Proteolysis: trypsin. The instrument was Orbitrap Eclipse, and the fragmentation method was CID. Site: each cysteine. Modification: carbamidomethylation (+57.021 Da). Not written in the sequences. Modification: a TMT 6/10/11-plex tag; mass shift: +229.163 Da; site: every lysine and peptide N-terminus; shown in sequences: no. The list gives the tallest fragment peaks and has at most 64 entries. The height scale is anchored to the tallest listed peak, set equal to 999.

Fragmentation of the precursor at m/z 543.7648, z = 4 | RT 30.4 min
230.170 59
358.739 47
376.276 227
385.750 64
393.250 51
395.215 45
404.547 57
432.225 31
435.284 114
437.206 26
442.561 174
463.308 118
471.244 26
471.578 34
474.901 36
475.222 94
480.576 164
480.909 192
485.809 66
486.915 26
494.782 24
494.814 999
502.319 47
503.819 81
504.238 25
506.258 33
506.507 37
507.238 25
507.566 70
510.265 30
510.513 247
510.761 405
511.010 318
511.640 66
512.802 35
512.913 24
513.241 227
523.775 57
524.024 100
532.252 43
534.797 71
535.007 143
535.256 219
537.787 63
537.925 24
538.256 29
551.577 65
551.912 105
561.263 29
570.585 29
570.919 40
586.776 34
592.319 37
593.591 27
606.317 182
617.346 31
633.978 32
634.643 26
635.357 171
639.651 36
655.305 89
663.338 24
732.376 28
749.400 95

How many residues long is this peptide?
12 amino acid residues.

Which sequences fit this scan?
1. KES(ph)CEHNNDGSK | 0.99

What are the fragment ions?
{"y1 +K": 376.276, "y2 +S": 463.308, "y4 +DG": 635.357, "y5 +N": 749.400, "y6^2+ +N": 432.225, "b2^2+ +KE": 358.739, "b5^2+ +S(ph)CE": 586.776, "b6^2+ +H": 655.305, "b6^3+": 437.206, "b7^3+ +N": 475.222, "b9^3+ +ND": 551.577, "b10^3+ +G": 570.585, "y3-18": 502.319, "y4-18": 617.346, "y5-17": 732.376, "b3-98^2+": 393.250, "b5-98^2+": 537.787, "b6-98^2+": 606.317, "b7-98^2+": 663.338, "tag ion": 230.170, "b9^3+ M+1": 551.912, "b10^3+ M+1": 570.919}

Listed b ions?
b2, b5, b6, b7, b9 and b10.

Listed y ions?
y1, y2, y4, y5 and y6.

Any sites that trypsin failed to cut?
1; cleavage was missed after K1.

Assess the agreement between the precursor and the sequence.
The theoretical m/z is 543.7644, which gives an error of +0.6 ppm.